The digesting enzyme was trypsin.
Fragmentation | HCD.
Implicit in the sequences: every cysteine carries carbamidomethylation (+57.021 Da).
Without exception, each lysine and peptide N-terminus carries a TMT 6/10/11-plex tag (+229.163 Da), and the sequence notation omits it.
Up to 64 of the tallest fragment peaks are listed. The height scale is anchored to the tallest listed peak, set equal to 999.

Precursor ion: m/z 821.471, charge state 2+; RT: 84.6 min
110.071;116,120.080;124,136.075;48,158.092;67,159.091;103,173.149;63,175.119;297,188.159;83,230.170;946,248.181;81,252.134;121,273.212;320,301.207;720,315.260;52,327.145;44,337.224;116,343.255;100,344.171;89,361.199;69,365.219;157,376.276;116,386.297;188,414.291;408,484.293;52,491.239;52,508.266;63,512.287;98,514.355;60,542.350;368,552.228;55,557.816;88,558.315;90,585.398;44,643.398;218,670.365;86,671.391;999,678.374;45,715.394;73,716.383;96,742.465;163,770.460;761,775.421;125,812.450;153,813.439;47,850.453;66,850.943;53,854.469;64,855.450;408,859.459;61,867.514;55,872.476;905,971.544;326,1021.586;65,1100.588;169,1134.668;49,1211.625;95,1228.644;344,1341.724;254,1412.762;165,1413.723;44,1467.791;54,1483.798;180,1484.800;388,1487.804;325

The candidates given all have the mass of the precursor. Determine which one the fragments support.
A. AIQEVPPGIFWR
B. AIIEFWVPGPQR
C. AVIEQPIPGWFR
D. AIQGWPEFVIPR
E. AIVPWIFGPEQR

Candidate A: AIQEVPPGIFWR. b and y ions with a match: 18 for A, 6 for B, 10 for C, 8 for D and 6 for E.

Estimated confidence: very high
Marked peaks: 120.080 = immonium F; 158.092 = y1-17; 159.091 = immonium W; 175.119 = y1; 230.170 = tag ion; 252.134 = internal PPG; 273.212 = a1; 301.207 = b1; 344.171 = y2-17; 361.199 = y2; 365.219 = internal PPGI; 386.297 = a2; 414.291 = b2; 491.239 = y3-17; 508.266 = y3; 512.287 = internal PPGIF; 514.355 = a3; 542.350 = b3; 643.398 = a4; 671.391 = b4; 678.374 = y5; 742.465 = a5; 770.460 = b5; 775.421 = y6; 855.450 = y7-17; 867.514 = b6; 872.476 = y7; 971.544 = y8; 1021.586 = b8; 1100.588 = y9; 1134.668 = b9; 1211.625 = y10-17; 1228.644 = y10; 1341.724 = y11